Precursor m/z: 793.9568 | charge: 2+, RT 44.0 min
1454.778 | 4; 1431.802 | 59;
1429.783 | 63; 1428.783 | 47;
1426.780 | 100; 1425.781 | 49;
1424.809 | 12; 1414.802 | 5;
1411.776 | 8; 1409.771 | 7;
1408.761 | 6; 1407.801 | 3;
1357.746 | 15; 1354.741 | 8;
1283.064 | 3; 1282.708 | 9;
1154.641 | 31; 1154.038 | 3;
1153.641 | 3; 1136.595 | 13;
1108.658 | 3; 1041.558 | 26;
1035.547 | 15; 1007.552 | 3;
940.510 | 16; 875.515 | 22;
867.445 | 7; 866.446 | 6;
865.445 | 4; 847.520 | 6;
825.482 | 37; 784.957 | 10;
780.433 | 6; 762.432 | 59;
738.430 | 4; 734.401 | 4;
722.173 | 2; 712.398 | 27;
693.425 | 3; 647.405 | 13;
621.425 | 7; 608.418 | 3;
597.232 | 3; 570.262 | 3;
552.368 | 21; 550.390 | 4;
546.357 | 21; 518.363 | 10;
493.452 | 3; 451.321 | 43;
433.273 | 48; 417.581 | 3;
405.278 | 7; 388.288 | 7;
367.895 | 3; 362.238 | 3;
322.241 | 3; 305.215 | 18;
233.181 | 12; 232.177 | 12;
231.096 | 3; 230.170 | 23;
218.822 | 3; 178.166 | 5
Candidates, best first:
1. (+304.21)-QLTDLC(+57.02)TK(+304.21) (0.99)
Mods: a TMTpro tag on the N-terminus, carbamidomethylation on C6 and a TMTpro tag on K8
Elemental formula: C56[13C]14H121N13[15N]4O21S
Theoretical neutral mass: 1585.8995 Da
Error: -0.3 ppm
Explained intensity: 45%
Bonds covered: 7 of 7
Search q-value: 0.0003
Measured neutral mass: 1585.899 Da
Peak labels: tag ion = 305.215, a(1) = 405.278, b(1) = 433.273, y(1) = 451.321, a(2) = 518.363, b(2) = 546.357, y(2) = 552.368, b(3) = 647.405, y(3) = 712.398, b(4) = 762.432, parent-H2O++ = 784.957, y(4) = 825.482, a(5) = 847.520, b(5) = 875.515, y(5) = 940.510, a(6) = 1007.552, b(6) = 1035.547, y(6) = 1041.558, b(7) = 1136.595, y(7) = 1154.641

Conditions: The sample material stems from Mus musculus. Sample details: extract: streptavidin-enriched biotinylated proteins; fraction: fraction 7. The proteins underwent trypsin digestion. MS2 fragmentation method: HCD.